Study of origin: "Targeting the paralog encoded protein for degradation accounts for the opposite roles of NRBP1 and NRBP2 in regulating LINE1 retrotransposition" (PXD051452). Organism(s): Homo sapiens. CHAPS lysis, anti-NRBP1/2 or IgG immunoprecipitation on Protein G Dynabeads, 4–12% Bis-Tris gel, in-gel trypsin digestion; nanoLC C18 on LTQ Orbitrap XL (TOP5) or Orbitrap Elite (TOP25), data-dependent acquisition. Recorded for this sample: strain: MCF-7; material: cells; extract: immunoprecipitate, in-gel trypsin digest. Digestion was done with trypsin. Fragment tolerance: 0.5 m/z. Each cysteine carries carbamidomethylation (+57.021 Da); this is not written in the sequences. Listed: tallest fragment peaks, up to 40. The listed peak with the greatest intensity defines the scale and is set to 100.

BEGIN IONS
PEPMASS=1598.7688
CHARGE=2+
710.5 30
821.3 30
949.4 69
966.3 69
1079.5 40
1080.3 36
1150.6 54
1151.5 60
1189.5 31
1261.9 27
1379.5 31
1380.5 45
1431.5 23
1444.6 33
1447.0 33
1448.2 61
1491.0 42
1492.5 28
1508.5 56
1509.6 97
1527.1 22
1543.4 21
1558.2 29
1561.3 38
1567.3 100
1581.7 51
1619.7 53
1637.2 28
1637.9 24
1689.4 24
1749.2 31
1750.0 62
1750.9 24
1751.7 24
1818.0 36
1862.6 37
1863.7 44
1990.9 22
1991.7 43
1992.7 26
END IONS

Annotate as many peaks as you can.
ion	m/z
y6	710.5
b7	821.3
b8	949.4
y8	966.3
y9	1079.5
y10	1150.6
b10-17	1189.5
y12	1379.5
y25^2	1491.0
y13	1508.5
y15	1750.0
y15 13C	1750.9
y17	1990.9

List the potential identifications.
SEEM(ox)QTVQQEQLLQETQALQQSFLSEK
Posterior probability: 99%
Could also be: none found

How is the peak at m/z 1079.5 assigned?
m/z 1079.5 is labelled y9, which refers to the last 9 residues (LQQSFLSEK), charge 1+.

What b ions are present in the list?
b7 and b8.

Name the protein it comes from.
Plectin (PLEC, Q15149), residues 2610 to 2636.